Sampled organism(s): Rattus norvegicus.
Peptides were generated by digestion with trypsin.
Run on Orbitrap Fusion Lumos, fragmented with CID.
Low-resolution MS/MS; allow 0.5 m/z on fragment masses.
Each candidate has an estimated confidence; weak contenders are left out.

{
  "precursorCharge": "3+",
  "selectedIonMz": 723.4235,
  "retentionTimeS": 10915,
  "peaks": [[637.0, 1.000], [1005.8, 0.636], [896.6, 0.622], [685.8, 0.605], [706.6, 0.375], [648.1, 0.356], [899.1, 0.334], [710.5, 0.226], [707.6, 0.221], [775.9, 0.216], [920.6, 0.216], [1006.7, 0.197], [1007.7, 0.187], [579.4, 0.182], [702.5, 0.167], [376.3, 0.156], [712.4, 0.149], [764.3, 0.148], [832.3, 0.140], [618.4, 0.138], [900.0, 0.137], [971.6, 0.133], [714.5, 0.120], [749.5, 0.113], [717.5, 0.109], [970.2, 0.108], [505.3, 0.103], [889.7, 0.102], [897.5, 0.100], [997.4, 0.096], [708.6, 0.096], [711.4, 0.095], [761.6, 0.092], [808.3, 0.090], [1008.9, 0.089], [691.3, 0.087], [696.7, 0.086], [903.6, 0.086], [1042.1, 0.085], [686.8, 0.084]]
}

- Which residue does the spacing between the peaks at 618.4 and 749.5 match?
  The peaks are 131.1 apart, matching methionine (M) with residue mass 131.0.

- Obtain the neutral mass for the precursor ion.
  The calculation (m/z − 1.00728) × 3 returns 2167.249 Da.

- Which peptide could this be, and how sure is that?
  (+229.16)-VTQK(+229.16)LEDFMIEK(+229.16)
Conf.: confident, 99%
Alternatives: none

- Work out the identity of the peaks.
  y(1) = 376.3; y(2) = 505.3; b(6)++ = 579.4; y(3) = 618.4; b(7)++ = 637.0; b(8)++ = 710.5; p-H2O+++ = 717.5; y(4) = 749.5; b(9)++ = 775.9; y(5) = 896.6; y(5) 13C = 897.5; y(11)++ = 920.6

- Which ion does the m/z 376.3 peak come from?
  m/z 376.3 corresponds to y(1), i.e. the last residue (K), charge 1+.

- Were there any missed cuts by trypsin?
  Uncut after K4; total 1.

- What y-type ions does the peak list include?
  y1, y2, y3, y4, y5 and y11.

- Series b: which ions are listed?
  b6, b7, b8 and b9.